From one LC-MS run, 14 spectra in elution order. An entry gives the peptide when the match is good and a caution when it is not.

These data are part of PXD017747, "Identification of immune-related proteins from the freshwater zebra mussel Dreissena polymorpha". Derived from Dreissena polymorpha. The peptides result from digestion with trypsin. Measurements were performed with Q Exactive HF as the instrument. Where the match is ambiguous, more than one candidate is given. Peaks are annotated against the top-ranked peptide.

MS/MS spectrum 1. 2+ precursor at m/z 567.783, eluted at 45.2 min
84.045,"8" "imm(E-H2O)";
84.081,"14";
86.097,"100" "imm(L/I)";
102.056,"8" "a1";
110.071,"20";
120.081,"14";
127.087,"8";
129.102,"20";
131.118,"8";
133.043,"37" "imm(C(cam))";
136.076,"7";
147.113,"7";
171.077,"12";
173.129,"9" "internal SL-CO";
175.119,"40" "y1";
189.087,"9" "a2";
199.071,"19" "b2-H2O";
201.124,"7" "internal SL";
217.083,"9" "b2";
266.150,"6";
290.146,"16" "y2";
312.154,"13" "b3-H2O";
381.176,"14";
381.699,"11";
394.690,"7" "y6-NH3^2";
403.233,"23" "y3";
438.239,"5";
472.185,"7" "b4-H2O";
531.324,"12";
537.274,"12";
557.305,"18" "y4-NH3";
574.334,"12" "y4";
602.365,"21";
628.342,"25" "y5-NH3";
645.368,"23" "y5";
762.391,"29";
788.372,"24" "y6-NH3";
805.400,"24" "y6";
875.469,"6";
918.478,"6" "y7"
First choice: ESLC[Carbamidomethyl]AK[Carbamyl]LDR (prob. 0.90)
Formula: C45H79N15O17S
Theoretical neutral mass: 1133.5499 Da
Bond coverage: 7 of 8
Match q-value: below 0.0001
Protein's organism: Dreissena polymorpha
Residues the ladder does not order: E1-S2

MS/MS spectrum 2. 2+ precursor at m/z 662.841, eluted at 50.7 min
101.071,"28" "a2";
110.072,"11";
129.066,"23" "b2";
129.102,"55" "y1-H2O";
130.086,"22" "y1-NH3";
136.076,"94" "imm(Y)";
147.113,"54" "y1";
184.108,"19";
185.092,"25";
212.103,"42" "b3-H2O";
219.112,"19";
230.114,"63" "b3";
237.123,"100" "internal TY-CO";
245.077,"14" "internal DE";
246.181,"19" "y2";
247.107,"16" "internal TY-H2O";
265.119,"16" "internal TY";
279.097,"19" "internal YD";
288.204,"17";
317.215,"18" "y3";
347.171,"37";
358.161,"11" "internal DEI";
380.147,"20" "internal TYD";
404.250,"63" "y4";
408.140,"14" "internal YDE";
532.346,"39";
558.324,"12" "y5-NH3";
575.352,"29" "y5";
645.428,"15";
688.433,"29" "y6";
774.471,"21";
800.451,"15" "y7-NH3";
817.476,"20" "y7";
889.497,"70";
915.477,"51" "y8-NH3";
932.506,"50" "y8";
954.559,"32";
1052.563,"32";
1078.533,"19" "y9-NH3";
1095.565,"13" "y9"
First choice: GATYDEIK[Carbamyl]SAVK (prob. 0.90)
Formula: C57H93N15O21
Theoretical neutral mass: 1323.6670 Da
Bond coverage: 10 of 11
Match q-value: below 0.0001
Protein's organism: Dreissena polymorpha
Residues the ladder does not order: G1-A2

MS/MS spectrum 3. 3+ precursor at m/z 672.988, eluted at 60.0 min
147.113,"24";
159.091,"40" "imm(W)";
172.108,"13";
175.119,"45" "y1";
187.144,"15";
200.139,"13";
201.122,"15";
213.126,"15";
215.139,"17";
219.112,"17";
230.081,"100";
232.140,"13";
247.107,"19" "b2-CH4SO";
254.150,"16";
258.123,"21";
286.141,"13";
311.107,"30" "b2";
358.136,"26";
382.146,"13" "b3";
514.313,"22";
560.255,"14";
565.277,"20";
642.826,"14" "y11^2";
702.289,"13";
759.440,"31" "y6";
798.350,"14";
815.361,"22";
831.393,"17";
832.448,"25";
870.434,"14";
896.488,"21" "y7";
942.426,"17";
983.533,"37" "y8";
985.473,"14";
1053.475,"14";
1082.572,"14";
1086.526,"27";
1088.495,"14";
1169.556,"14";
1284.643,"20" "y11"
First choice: YM[Oxidation]AWYSDVSHTELIQR isolated at M+2 (prob. 0.85)
Formula: C90H131N23O28S
Theoretical neutral mass: 2013.9255 Da
Bond coverage: 7 of 15
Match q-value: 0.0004
Protein's organism: Dreissena polymorpha
Residues the ladder does not order: Y1-M2, W4-Y5, S6-V8, T11-Q15

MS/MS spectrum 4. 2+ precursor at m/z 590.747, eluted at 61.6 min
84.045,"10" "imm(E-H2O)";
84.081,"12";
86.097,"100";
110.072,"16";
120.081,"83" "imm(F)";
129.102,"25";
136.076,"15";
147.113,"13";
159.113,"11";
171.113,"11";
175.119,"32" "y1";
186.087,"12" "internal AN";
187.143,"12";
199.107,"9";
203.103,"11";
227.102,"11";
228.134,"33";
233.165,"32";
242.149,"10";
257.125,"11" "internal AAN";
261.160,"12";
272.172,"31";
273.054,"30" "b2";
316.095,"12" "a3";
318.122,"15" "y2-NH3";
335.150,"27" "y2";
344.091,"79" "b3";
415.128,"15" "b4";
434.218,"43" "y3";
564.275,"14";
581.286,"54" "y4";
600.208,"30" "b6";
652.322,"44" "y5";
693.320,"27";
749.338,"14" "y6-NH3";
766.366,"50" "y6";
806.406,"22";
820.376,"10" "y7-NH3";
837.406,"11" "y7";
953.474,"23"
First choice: C[Pyro-carbamidomethyl]EAANAFVC[Carbamidomethyl]R (prob. 0.75)

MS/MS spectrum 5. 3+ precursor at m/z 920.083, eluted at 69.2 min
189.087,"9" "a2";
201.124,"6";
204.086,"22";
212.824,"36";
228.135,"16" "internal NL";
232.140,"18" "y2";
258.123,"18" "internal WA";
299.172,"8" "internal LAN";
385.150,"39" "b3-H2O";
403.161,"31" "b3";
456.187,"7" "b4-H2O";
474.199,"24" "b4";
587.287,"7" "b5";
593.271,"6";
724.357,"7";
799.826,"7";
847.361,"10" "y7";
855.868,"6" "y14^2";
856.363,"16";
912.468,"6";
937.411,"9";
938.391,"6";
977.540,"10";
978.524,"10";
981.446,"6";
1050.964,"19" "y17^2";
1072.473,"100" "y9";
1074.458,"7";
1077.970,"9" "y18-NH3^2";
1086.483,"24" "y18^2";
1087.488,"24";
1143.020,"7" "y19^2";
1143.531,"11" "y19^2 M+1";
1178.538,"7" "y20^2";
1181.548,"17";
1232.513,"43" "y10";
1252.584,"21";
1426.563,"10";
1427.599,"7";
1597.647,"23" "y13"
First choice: DTWALANLYIGNH[Carbamidomethyl]C[Carbamidomethyl]PQFC[Carbamidomethyl]NGHGR (prob. 0.75)

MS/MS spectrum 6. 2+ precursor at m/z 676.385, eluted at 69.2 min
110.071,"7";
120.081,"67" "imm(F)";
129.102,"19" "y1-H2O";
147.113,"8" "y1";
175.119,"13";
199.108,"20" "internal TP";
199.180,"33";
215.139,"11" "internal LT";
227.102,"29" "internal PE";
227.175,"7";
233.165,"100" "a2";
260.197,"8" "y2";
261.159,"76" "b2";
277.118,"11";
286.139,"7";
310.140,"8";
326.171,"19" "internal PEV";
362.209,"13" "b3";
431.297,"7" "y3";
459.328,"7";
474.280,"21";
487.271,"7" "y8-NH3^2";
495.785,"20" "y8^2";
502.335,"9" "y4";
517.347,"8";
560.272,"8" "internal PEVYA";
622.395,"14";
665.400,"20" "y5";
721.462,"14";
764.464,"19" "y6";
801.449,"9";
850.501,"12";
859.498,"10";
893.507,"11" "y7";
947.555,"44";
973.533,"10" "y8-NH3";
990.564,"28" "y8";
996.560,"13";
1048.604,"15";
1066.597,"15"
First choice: FLTPEVYAK[Carbamyl]LK (prob. 0.90)
Formula: C65H102N14O17
Theoretical neutral mass: 1350.7547 Da
Bond coverage: 9 of 10
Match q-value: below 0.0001
Protein's organism: Dreissena polymorpha
Residues the ladder does not order: F1-L2

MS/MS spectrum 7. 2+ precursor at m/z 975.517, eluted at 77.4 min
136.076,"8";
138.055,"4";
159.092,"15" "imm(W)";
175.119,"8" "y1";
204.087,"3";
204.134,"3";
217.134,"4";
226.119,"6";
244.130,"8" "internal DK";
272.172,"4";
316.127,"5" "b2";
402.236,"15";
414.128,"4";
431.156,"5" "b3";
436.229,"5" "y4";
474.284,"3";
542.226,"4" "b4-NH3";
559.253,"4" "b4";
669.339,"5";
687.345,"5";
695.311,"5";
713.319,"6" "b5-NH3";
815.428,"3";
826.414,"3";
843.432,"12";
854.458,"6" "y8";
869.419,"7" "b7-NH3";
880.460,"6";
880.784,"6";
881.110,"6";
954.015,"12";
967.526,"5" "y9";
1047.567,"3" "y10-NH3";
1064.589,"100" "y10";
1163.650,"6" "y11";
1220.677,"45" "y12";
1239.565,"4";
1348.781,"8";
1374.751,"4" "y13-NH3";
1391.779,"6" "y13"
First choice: WEDKK[Carbamyl]GVPISAFIFGGR (prob. 0.90)
Formula: C91H136N24O24
Theoretical neutral mass: 1949.0159 Da
Bond coverage: 10 of 16
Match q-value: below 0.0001
Protein's organism: Dreissena polymorpha
Residues the ladder does not order: W1-E2, S10-I13, F14-G16

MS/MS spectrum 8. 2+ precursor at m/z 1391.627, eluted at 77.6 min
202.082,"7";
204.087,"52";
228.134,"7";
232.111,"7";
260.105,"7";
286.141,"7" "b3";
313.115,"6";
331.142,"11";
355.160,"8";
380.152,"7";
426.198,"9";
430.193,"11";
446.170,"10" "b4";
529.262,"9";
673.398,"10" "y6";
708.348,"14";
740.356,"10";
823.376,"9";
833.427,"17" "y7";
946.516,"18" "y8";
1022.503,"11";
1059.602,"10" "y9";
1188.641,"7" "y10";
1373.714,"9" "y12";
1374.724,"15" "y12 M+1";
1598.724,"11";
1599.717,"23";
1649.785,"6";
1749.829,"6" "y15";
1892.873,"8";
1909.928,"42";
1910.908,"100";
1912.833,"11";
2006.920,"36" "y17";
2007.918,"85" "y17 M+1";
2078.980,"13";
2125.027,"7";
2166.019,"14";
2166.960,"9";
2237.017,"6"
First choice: DGIC[Carbamidomethyl]VASAPC[Carbamidomethyl]TC[Carbamidomethyl]DNAEILC[Carbamidomethyl]SGLQLR isolated at M+2 (prob. 0.80); else DGIC[Carbamidomethyl]VASAPC[Carbamidomethyl]TC[Carbamidomethyl]DN[Deamidated]AEILC[Carbamidomethyl]SGLQLR isolated at M+1 (prob. 0.10)
The 1 Da shift has two readings: isotope or deamidation.
Protein's organism: Dreissena polymorpha

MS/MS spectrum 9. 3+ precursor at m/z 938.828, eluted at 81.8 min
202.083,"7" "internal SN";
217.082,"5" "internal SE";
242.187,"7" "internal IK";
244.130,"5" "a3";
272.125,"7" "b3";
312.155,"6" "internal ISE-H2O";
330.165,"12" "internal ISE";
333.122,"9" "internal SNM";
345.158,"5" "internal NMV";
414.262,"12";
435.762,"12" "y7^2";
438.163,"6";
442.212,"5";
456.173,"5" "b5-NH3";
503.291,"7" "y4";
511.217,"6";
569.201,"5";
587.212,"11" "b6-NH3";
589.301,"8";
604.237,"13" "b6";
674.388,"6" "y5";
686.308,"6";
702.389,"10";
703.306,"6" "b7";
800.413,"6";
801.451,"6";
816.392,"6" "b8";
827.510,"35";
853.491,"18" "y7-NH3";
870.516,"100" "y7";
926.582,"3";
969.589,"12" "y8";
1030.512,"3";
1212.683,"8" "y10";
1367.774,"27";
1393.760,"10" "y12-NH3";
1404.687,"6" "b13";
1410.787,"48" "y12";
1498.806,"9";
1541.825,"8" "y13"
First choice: DGVSNMVISEIKMPTGWVPVK[Carbamyl]QSLR (prob. 0.40)

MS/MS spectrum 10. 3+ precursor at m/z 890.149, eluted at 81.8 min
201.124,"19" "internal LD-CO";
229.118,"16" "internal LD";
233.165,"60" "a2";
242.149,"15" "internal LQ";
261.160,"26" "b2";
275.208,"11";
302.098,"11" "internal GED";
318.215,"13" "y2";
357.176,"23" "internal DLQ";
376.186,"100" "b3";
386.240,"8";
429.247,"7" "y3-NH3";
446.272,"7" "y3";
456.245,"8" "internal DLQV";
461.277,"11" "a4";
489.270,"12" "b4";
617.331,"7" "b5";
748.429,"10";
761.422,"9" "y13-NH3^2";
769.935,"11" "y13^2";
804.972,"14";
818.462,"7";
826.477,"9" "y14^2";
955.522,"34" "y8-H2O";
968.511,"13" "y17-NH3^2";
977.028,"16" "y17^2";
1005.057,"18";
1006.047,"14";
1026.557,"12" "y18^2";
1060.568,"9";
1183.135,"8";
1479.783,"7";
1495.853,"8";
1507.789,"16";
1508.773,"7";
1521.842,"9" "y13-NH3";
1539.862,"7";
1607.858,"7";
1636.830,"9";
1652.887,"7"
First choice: FLDLQVGEDLPQAIRDELAVQK[Carbamyl]K (prob. 0.35)

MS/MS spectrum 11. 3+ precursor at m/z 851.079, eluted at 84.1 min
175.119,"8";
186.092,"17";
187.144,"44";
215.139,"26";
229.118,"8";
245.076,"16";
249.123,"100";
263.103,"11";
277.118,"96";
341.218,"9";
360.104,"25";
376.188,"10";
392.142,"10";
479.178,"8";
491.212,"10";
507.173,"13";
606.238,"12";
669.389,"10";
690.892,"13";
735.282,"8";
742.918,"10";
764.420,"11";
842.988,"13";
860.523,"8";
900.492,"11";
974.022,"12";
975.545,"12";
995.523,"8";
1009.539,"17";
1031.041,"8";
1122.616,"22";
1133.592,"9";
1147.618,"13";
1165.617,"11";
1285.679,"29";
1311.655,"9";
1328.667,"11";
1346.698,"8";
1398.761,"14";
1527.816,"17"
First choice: unidentified

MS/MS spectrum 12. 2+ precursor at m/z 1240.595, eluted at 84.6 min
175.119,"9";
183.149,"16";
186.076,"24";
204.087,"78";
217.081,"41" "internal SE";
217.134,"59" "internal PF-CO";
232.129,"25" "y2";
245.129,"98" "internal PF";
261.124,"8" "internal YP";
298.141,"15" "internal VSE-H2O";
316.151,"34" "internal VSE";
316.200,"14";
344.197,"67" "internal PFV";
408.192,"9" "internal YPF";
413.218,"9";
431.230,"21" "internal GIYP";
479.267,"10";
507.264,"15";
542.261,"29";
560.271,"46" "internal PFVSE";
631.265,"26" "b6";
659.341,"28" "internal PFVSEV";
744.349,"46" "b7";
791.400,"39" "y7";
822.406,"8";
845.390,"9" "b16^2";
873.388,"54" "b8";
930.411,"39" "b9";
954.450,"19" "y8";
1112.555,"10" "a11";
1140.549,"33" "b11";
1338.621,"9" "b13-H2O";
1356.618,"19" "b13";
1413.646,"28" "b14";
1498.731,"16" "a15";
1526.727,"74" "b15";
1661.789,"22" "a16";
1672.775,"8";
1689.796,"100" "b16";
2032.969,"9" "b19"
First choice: TMHGGFLEGPISEGIYPFVSEVN (prob. 0.99)
Formula: C113H166N26O35S
Theoretical neutral mass: 2479.1730 Da
Bond coverage: 11 of 22
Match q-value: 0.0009
Protein's organism: Dreissena polymorpha
Residues the ladder does not order: T1-F6, P10-I11, S12-E13, P17-V19, S20-E21, V22-N23

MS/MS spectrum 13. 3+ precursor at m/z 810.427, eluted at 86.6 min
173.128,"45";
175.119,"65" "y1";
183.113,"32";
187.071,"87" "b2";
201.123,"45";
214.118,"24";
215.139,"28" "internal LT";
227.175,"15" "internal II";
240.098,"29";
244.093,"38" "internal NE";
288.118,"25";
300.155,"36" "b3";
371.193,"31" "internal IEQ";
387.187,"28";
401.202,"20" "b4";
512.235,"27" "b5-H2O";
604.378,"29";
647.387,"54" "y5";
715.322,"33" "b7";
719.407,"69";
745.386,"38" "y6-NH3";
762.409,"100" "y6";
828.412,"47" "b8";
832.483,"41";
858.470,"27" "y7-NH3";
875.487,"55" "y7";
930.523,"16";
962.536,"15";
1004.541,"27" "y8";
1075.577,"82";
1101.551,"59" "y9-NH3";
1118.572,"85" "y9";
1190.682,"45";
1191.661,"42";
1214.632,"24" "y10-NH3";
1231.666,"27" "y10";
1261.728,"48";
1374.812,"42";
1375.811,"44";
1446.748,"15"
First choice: DALTEANIIEQINEIDSK[Carbamyl]TIR (prob. 0.90)
Formula: C102H173N29O39
Theoretical neutral mass: 2428.2445 Da
Bond coverage: 12 of 20
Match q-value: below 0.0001
Protein's organism: Dreissena polymorpha
Residues the ladder does not order: D1-A2, E5-N7, I9-Q11, S17-I20

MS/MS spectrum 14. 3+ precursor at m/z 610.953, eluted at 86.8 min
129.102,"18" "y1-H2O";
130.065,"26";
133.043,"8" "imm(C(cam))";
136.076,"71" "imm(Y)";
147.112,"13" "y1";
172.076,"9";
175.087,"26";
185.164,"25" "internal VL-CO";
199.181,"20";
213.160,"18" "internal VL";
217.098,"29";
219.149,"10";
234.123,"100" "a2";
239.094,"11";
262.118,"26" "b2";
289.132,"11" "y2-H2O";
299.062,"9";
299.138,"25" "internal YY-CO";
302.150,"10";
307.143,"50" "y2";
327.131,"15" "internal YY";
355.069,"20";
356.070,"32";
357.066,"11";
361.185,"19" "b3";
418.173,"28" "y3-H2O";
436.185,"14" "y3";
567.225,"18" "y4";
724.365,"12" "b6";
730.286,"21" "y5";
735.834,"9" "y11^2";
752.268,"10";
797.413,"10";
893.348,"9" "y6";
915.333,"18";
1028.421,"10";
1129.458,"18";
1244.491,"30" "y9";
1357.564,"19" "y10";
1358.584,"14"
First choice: NFVLLDTLYYMEC[Carbamidomethyl]K with a sodium ion in place of a proton (+21.982 Da) (unlocalised) (prob. 0.90)
Protein's organism: Dreissena polymorpha